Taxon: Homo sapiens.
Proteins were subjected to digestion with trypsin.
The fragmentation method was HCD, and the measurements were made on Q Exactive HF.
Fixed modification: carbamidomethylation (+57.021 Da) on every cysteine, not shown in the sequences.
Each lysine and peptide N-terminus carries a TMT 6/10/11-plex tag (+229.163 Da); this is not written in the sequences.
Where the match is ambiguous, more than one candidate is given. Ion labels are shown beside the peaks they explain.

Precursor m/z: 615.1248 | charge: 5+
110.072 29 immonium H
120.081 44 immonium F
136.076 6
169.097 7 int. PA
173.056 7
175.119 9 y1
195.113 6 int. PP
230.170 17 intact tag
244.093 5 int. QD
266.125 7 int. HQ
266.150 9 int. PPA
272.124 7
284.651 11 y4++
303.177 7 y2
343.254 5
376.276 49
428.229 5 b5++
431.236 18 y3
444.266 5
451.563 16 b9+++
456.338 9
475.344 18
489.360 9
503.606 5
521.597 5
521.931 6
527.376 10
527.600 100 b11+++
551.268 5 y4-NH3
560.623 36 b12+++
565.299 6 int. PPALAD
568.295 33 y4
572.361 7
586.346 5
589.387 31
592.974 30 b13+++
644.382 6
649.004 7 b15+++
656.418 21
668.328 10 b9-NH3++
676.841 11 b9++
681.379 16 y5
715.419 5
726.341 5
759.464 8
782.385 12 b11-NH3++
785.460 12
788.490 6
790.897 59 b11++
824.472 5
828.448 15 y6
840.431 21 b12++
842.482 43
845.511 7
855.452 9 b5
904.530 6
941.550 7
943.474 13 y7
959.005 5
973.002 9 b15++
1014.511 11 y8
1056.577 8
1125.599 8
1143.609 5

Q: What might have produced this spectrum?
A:
- ERPQDRPEDLDVPPALADFIHQQR, 0.99
Likely also present: LIAEEGVDSLNVK, 3+, precursor 615.70. Ions: y1 376.276, b2 456.338, y2 475.344, b3 527.376, y3 589.387, b4 656.418, b5 785.460, b6 842.482, y6 904.530, b7 941.550, b8 1056.577, b9 1143.609